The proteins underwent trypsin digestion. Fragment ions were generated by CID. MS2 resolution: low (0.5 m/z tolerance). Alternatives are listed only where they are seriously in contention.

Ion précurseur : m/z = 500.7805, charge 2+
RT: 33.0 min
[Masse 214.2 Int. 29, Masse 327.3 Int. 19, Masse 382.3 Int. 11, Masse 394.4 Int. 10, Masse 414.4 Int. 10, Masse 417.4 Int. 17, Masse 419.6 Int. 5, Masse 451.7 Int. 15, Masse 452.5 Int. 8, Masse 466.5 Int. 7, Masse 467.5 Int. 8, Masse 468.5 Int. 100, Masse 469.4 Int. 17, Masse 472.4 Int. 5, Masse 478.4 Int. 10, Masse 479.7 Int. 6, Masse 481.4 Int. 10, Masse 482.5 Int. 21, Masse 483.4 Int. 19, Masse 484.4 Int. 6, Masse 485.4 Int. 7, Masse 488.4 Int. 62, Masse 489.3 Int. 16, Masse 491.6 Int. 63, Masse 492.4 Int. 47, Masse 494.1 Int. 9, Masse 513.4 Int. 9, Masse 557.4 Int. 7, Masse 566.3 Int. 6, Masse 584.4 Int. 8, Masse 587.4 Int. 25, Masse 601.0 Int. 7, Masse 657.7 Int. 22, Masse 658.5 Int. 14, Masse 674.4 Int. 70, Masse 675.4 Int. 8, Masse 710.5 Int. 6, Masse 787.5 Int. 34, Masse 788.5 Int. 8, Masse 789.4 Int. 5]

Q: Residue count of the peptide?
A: Its length is 9 residues.

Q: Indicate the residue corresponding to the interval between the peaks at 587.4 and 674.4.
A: The peaks are 87.0 apart, matching serine (S) with residue mass 87.0.

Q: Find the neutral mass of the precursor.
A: 999.546 Da, obtained as 2 × (m/z − 1.00728).

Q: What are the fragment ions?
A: 214.2 b2, 327.3 b3, 394.4 y7^2+, 414.4 b4, 417.4 y3, 485.4 a5, 488.4 y4, 489.3 y4 13C, 491.6 precursor-H2O^2+, 513.4 b5, 566.3 b6-H2O, 584.4 b6, 587.4 y5, 674.4 y6, 675.4 y6 13C, 787.5 y7, 788.5 y7 13C

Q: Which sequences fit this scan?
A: VNISVANQR (almost certain)

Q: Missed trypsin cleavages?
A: No missed cleavages.

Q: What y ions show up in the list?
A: y3, y4, y5, y6 and y7.

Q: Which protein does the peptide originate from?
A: Heterogeneous nuclear ribonucleoprotein Q (CGI_10028368, K1R7I9), residues 231 to 239 (not unique: other genes encoding it, 3).

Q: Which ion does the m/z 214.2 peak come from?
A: The annotation at m/z 214.2 is b2, which stands for the first 2 residues (VN), charge 1+.